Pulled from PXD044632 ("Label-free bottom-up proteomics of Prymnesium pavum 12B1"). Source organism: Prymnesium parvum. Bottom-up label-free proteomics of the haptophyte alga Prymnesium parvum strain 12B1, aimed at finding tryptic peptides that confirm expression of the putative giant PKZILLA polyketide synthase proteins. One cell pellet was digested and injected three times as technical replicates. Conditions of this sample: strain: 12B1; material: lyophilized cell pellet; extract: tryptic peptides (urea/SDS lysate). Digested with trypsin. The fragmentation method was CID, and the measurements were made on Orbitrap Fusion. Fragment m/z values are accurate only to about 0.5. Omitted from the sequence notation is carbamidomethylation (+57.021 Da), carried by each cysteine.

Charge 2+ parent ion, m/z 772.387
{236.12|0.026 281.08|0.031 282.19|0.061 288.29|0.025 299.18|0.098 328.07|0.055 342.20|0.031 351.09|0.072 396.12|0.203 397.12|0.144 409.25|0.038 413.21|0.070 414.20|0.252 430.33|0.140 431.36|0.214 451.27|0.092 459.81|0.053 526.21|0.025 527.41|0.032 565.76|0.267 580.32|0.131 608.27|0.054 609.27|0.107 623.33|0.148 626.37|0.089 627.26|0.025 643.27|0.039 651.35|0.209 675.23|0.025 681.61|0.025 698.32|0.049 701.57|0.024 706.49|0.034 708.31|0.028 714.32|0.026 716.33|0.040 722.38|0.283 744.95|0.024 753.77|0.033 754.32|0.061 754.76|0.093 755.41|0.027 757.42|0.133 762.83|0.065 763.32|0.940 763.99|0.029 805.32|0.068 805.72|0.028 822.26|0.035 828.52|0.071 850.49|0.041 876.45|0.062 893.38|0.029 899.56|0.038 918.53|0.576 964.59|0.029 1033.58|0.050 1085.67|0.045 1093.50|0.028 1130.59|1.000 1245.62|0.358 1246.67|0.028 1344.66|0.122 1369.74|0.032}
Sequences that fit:
1. QAVDPDPVAAEYIR	99%
Chemical formula: C68H106N18O23
Calculated monoisotopic mass: 1542.7678 Da
Explained intensity: 75%
Cleavages seen: 11 of 13
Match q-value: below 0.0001
Stretches of unproven order: Q1-A2, P7-V8
What each peak is:
b3-H2O+	281.08
b3-NH3+	282.19
y2+	288.29
b3+	299.18
b4-H2O+	396.12
b4+	414.20
y3+	451.27
y8++	459.81
y10++	565.76
y4+	580.32
b6-H2O+	608.27
b6-NH3+	609.27
y11++	623.33
b6+	626.37
b6+ iso1	627.26
y5+	651.35
y6+	722.38
parent-H2O++	763.32
b8-NH3+	805.32
b8+	822.26
b9-NH3+	876.45
b9+	893.38
y8+	918.53
b10+	964.59
y9+	1033.58
b11+	1093.50
y10+	1130.59
y11+	1245.62
y11+ iso1	1246.67
y12+	1344.66
b13+	1369.74